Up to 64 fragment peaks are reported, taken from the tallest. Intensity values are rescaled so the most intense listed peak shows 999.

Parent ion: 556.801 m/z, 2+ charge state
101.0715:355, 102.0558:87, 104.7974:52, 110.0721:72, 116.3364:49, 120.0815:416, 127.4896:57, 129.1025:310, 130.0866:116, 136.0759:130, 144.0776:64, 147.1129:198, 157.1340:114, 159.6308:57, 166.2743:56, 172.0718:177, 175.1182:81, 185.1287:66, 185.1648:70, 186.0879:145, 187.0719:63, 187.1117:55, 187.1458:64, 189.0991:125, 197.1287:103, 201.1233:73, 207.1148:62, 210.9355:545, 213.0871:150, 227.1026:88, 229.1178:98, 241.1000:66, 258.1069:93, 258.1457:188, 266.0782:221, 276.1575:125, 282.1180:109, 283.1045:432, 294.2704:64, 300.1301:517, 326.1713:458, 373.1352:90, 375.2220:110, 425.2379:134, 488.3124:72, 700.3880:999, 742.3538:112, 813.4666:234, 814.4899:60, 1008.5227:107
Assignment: NGQLPDLVEK
Match probability: 99%
Modified residues: none
Molecular formula: C48H81N13O17
Theoretical neutral mass: 1111.5873 Da
Matched intensity: 62%
Source protein: Replicative helicase loading/DNA remodeling protein DnaB (dnaB, P07908)
Taxon: Bacillus subtilis
Observed mass: 1111.587 Da
Stretches of unproven order: N1-G2, P5-D6
Peak assignments:
101.0715:355 Q immonium, 102.0558:87 E immonium, 104.7974:52 unknown, 110.0721:72 unknown, 116.3364:49 unknown, 120.0815:416 unknown, 127.4896:57 unknown, 129.1025:310 y1-H2O, 130.0866:116 y1-NH3, 136.0759:130 unknown, 144.0776:64 a2, 147.1129:198 y1, 157.1340:114 unknown, 159.6308:57 unknown, 166.2743:56 unknown, 172.0718:177 b2, 175.1182:81 unknown, 185.1287:66 unknown, 185.1648:70 unknown, 186.0879:145 GQ internal, 187.0719:63 unknown, 187.1117:55 unknown, 187.1458:64 unknown, 189.0991:125 unknown, 197.1287:103 unknown, 201.1233:73 DL-CO internal, 207.1148:62 unknown, 210.9355:545 unknown, 213.0871:150 PD internal, 227.1026:88 unknown, 229.1178:98 DL internal, 241.1000:66 unknown, 258.1069:93 unknown, 258.1457:188 y2-H2O, 266.0782:221 unknown, 276.1575:125 y2, 282.1180:109 b3-H2O, 283.1045:432 b3-NH3, 294.2704:64 unknown, 300.1301:517 b3, 326.1713:458 LPD internal, 373.1352:90 unknown, 375.2220:110 y3, 425.2379:134 PDLV internal, 488.3124:72 y4, 700.3880:999 y6, 742.3538:112 unknown, 813.4666:234 y7, 814.4899:60 unknown, 1008.5227:107 unknown

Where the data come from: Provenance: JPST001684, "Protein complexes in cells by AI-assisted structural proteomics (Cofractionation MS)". The biological material was derived from Bacillus subtilis subsp. subtilis str. 168. Enzyme: trypsin. The instrument in this experiment was Q Exactive.